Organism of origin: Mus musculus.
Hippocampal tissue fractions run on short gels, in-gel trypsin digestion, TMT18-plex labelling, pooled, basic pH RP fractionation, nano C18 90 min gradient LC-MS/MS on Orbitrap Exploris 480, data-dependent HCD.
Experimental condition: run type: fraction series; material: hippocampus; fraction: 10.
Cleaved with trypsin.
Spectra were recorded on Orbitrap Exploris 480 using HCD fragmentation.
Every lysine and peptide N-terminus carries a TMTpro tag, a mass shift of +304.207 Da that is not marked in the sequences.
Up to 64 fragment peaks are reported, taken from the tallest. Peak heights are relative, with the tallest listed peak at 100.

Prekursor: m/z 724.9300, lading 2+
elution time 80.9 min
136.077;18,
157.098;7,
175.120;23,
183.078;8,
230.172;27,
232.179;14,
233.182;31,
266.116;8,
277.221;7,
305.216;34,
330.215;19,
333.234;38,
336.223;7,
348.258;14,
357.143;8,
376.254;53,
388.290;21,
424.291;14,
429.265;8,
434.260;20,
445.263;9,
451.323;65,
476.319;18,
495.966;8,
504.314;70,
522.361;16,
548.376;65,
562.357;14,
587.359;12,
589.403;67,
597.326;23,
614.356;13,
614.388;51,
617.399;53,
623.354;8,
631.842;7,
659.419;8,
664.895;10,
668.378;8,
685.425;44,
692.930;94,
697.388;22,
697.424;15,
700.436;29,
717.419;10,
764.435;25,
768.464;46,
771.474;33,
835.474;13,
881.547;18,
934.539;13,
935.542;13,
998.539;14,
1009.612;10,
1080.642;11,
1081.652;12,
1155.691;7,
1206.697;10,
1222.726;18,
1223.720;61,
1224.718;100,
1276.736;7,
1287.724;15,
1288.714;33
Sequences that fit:
1) AQIM[Oxidation]AYK, 99%
Modified residues: oxidation on M4 | Mass error: +6.9 ppm | Share of listed intensity explained: 50% | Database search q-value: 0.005
Fragment matches:
y1+	451.323
y2+	614.388
y3+	685.425
b1+	376.254
b2+	504.314
b3+	617.399
b4+	764.435
b5+	835.474
b6+	998.539
y4-CH4SO+	768.464
y5-CH4SO+	881.547
y6-CH4SO+	1009.612
b4-CH4SO+	700.436
b5-CH4SO+	771.474
b6-CH4SO+	934.539
a1+	348.258
a2+	476.319
a3+	589.403
prec-CH4SO++	692.930
imm Y	136.077
intact tag	305.216
b6-CH4SO+ iso1	935.542